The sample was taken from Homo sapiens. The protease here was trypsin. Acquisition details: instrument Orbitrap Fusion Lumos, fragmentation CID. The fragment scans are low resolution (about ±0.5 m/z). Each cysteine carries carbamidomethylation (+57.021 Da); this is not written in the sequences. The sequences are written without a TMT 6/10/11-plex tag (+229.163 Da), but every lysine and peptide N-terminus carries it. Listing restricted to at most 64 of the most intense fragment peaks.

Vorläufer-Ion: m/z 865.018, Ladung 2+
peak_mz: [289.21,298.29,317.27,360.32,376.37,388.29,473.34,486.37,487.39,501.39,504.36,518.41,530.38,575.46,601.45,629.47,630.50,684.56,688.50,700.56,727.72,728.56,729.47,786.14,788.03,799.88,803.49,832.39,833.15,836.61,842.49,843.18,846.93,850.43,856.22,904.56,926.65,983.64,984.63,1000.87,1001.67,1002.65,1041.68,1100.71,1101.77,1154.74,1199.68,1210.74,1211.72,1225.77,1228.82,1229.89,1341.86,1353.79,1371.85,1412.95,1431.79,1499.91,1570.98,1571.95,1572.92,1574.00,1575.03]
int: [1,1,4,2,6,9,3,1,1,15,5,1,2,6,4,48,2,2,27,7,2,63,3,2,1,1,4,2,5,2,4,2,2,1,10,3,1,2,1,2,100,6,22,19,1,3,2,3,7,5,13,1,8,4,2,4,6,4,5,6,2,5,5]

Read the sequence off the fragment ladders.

The precursor's neutral mass is 1728.021 Da, given m/z 865.018 and charge 2+.

Here is the y series, read from the C-terminus and starting from water plus a proton (19.018):
y1 376.37: +357.35 = K(+229.16)
y2 504.36: +127.99 = Q
y3 575.46: +71.10 = A
y4 688.50: +113.04 = L/I
y5 803.49: +114.99 = D
y6 904.56: +101.07 = T
y7 1001.67: +97.11 = P
y8 1100.71: +99.04 = V
y9 1228.82: +128.11 = Q
y10 1341.86: +113.04 = L/I
y11 1412.95: +71.09 = A
Gap between the last y ion and the whole peptide (MH+): 316.08 = S with the terminal +229.16

The b-ion series, read from the N-terminus, with a start of 1.007 (one proton):
b1 317.27: +316.26 = S with the terminal +229.16
b2 388.29: +71.02 = A
b3 501.39: +113.10 = L/I
b4 629.47: +128.08 = Q
b5 728.56: +99.09 = V
b7 926.65: +198.09 = a gap that may be P + T, or V + V (this step gives no order)
b8 1041.68: +115.03 = D
b9 1154.74: +113.06 = L/I
b10 1225.77: +71.03 = A
b11 1353.79: +128.02 = Q
Delta mass, final b ion to full peptide (MH+ minus water): 357.23 = K(+229.16)

SAIQVPTDLAQK is the matched peptide, and its calculated mass is 1728.019 Da. Caveat: nothing in these steps tells L from I.

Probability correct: 0.99
Fragment matches: 317.27 is b1; 360.32 is a2; 376.37 is y1; 388.29 is b2; 473.34 is a3; 486.37 is y2-H2O; 501.39 is b3; 504.36 is y2; 575.46 is y3; 601.45 is a4; 629.47 is b4; 630.50 is b4 iso1; 688.50 is y4; 700.56 is a5; 728.56 is b5; 729.47 is b5 iso1; 803.49 is y5; 856.22 is prec-H2O 2+; 904.56 is y6; 926.65 is b7; 983.64 is y7-H2O; 1001.67 is y7; 1002.65 is y7 iso1; 1041.68 is b8; 1100.71 is y8; 1101.77 is y8 iso1; 1154.74 is b9; 1210.74 is y9-H2O; 1211.72 is y9-NH3; 1225.77 is b10; 1228.82 is y9; 1229.89 is y9 iso1; 1341.86 is y10; 1353.79 is b11; 1412.95 is y11